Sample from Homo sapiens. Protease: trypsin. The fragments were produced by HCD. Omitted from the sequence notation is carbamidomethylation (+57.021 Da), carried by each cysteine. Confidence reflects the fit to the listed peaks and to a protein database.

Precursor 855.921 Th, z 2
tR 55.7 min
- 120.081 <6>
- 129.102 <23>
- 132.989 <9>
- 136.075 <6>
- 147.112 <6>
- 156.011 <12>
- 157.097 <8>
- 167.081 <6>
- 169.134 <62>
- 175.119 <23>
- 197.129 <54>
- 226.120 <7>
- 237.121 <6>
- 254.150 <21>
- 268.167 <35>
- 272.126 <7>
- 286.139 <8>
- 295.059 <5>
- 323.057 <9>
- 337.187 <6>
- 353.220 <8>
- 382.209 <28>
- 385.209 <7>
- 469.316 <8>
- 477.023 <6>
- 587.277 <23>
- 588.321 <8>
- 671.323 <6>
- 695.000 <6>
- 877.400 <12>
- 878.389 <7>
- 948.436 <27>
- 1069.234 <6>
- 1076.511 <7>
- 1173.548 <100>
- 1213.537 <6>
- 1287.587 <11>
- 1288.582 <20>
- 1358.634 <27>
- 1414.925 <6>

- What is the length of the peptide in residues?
  14 amino acid residues.

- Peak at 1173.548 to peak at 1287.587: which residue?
  Subtraction gives 114.039, which matches the residue mass of asparagine (N) (114.043).

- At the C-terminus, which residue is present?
  R, that is, arginine.

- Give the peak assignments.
  175.119	y1 +R
588.321	y4 +NWL
877.400	y6 +CE
948.436	y7 +A
1173.548	y9 +PQ
587.277	y9++
1287.587	y10 +N
1358.634	y11 +A
157.097	b1 +(carb)-L
254.150	b2 +P
353.220	b3 +V
129.102	a1
169.134	int(PV-CO)
197.129	int(PV)
226.120	int(PQ)
268.167	int(PVA)
382.209	int(PVAN)

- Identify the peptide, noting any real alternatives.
  (carb)-LPVANPQACENWLR
How sure: 0.99

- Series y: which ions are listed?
  y1, y4, y6, y7, y9, y10 and y11.

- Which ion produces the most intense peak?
  The m/z 1173.548 peak is y9, meaning the last 9 residues (PQACENWLR), charge 1+.

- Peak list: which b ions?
  b1, b2 and b3.